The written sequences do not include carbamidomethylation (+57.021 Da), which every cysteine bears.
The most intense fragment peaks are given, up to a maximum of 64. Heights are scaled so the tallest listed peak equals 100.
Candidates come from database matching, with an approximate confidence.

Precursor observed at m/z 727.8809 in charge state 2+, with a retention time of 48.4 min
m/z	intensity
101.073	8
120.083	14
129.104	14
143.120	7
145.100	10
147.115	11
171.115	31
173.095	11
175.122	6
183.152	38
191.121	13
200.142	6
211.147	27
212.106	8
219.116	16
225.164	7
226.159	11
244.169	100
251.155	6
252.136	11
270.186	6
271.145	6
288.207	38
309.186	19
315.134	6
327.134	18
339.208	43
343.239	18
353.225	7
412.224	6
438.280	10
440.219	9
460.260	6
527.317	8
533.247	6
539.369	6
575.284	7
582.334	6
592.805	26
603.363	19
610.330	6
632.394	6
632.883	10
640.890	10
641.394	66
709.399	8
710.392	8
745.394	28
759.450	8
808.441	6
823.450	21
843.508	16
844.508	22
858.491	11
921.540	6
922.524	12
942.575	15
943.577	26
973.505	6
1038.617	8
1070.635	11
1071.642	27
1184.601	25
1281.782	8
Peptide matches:
  AFANEVGYPIM(+15.99)VK (prob. 0.90)
Elemental formula: C67H103N15O19S | Precursor mass error: +13.5 ppm | Backbone bonds with an ion: 5 of 12 | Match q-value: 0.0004 | Precursor neutral mass: 1453.747 Da | Order taken from the database: A1-F2, A3-E5, G7-Y8, P9-V12
Marked peaks:
120.083 → imm. F
129.104 → y1-H2O
147.115 → y1
191.121 → a2
219.116 → b2
412.224 → y7^2+
533.247 → b5
603.363 → y5
759.450 → y7-CH4SO
823.450 → y7
922.524 → y8
Probably mixed in: VAVPNDIGIDGDIR, charge 2, m/z 727.40; its peaks: b2 171.115, y1 175.122, b3 270.186, y2 288.207, y4 460.260, y5 575.284, b7 709.399, y7 745.394, y9 973.505, y11 1184.601

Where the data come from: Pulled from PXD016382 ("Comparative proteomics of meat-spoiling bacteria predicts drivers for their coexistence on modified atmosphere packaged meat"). Sample details: material: bacterial cells; medium: meat simulation medium; time: exponential growth phase. The digestion used trypsin. MS2 spectra: HCD, acquired on Q Exactive HF-X.